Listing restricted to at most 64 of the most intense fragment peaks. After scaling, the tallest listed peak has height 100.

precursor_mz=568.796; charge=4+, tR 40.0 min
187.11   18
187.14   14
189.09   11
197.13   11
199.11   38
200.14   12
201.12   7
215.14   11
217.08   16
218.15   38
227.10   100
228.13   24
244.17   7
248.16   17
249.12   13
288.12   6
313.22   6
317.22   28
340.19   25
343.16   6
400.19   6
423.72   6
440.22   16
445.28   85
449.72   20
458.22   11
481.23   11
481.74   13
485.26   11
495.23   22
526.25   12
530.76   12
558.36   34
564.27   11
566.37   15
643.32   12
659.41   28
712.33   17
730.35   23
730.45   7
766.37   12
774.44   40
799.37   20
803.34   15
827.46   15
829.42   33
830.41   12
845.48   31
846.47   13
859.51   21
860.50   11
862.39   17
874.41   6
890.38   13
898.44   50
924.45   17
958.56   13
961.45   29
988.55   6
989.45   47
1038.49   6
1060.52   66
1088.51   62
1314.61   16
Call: VSSGRDLNC(+57.02)VPEIADTLGAVAK
Assignment confidence: 99%
Chemical formula: C95H162N28O34S
Calculated mass: 2271.1529 Da
Intensity explained: 52%
Backbone bonds with an ion: 12 of 21
Species: Homo sapiens
Precursor neutral mass: 2271.155 Da
Ions assigned:
b2 187.11
y2-H2O 200.14
y2-NH3 201.12
y2 218.15
internal GAV 228.13
internal ADT 288.12
y3 317.22
internal PEI 340.19
internal DLN 343.16
y5 445.28
b9++ 495.23
internal PEIAD 526.25
y6 558.36
y7 659.41
y8 774.44
y9-H2O 827.46
b8 829.42
y9 845.48
y10 958.56
a9 961.45
b9 989.45
a10 1060.52
b10 1088.51
b12 1314.61

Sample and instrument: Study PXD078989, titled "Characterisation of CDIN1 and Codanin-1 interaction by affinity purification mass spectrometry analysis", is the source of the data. Sample organism: Homo sapiens. Conditions of this sample: strain: HUDEP-2. Digestion: trypsin. Measured on Q Exactive (HCD).